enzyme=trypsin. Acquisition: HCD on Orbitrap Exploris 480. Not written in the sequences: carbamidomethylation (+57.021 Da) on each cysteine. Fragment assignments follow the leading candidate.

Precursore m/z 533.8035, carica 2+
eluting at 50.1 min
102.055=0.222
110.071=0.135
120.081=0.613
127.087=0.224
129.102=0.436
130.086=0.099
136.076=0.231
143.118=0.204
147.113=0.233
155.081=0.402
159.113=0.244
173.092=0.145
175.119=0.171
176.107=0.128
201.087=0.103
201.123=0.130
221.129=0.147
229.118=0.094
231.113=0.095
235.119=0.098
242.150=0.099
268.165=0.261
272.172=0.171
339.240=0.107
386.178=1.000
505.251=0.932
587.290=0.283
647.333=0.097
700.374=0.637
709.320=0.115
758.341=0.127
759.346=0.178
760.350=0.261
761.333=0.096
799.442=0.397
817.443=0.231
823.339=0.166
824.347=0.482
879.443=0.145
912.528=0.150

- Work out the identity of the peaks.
    175.119 y1 +R
  587.290 y5
  700.374 y6 +L
  799.442 y7 +V
  912.528 y8 +L
  155.081 b2 +GP
  268.165 b3 +L
  127.087 a2

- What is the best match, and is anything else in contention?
  GPLVLNNPSR, 99%